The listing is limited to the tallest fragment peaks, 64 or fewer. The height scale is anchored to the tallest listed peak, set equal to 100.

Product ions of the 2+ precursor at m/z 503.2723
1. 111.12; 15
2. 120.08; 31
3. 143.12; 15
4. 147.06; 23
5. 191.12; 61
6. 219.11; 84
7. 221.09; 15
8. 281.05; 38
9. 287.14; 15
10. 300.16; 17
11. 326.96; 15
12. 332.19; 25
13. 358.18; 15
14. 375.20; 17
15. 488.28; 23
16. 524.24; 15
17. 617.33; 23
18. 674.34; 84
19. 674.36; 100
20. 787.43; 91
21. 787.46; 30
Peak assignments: 375.20 (y3), 488.28 (y4), 617.33 (y5), 674.34 (y6), 787.43 (y7), 219.11 (b2), 332.19 (b3), 287.14 (y2-NH3), 358.18 (y3-NH3), 300.16 (y5-H2O++), 191.12 (a2), 120.08 (Imm-F)
First choice: AFIGEIAER (confidence 99%)
Formula: C45H72N12O14; Calculated monoisotopic mass: 1004.5291 Da; Error: +0.9 ppm; Share of listed intensity explained: 65%; Taxon: Escherichia coli

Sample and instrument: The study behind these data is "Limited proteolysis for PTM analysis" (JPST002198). Digestion enzyme: trypsin. MS/MS acquired on TripleTOF 5600.